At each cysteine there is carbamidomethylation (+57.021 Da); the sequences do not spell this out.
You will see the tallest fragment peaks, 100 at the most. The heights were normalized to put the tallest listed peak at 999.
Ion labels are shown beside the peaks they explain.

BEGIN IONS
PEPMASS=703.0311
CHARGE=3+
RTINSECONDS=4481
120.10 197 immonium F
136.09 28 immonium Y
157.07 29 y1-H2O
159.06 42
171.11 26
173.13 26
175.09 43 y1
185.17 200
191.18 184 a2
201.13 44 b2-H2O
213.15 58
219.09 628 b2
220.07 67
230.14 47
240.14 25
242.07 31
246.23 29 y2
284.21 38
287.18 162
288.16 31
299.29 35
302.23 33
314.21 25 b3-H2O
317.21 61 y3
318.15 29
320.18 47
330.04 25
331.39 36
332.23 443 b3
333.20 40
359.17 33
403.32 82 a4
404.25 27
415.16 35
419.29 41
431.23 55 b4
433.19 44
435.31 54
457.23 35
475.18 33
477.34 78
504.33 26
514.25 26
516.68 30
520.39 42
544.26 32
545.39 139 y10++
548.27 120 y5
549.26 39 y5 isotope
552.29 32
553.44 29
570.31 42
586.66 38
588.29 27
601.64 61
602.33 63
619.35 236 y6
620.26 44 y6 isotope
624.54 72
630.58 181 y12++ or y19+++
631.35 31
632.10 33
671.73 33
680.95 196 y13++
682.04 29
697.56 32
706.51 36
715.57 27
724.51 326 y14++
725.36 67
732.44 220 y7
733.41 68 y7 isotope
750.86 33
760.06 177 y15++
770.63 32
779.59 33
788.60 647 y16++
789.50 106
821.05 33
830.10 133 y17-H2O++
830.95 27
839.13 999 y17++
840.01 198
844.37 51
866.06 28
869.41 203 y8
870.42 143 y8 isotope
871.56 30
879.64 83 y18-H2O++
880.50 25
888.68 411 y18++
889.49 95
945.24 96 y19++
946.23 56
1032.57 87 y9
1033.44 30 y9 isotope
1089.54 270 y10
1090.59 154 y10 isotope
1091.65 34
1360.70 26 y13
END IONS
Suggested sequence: FAIVTGASTGIGYHLAACAAR [near certain, 99%]
Formula: C93H147N27O27S
Share of listed intensity explained: 70%
Bond coverage: 16 of 20
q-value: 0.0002
Measured neutral mass: 2106.071 Da
Order taken from the database: F1-A2, T9-I11, A17-C18

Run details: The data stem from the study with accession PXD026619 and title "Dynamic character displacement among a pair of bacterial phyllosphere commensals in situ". Organisms in this study: Rhizobium sp. Leaf68 and Sphingomonas sp. Leaf257. Peptides were produced with trypsin as the protease. Data were collected with HCD fragmentation on Orbitrap Fusion. Fragment masses are of low resolution, good to about 0.5 m/z.